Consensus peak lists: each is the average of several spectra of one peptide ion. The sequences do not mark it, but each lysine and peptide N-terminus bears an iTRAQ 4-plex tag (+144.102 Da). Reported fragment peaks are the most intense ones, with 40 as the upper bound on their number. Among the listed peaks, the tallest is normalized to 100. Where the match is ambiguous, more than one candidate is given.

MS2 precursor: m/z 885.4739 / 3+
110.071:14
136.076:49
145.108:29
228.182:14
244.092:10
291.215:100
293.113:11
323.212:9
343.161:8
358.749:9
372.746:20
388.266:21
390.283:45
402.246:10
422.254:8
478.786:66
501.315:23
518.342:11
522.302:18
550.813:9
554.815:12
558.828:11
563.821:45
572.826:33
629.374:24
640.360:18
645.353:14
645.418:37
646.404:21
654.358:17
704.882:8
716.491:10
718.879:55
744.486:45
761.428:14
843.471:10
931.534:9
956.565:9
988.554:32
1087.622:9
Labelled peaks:
- 291.215: y1
- 478.786: b6^2+
- 718.879: b10^2+
- 136.076: immonium Y
- 744.486: b4
- 563.821: b8-H2O^2+
- 390.283: y2
- 645.418: b3
- 572.826: b8^2+
- 988.554: y8
- 145.108: whole tag
- 629.374: y4-NH3
- 501.315: y3-NH3
- 646.404: y4
- 372.746: b4^2+
- 522.302: b7^2+
- 654.358: b9^2+
- 761.428: y5
- 645.353: b9-H2O^2+
- 293.113: int. YE
- 518.342: y3
- 716.491: a4
- 244.092: int. DQ
- 402.246: int. EK
- 1087.622: y9
- 956.565: b6
- 323.212: b3^2+
- 931.534: y7
- 343.161: int. GGLD
Assignment: VEKVPDSTYEMVGGLDQQVK
Estimated probability: 0.99
Monoisotopic mass: 2653.3998 Da; Matched intensity: 85%; Backbone bonds with an ion: 15 of 19; Order taken from the database: V1-K3, P5-D6, G14-L15

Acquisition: Organism of origin: Plasmodium falciparum. Fragmented using HCD.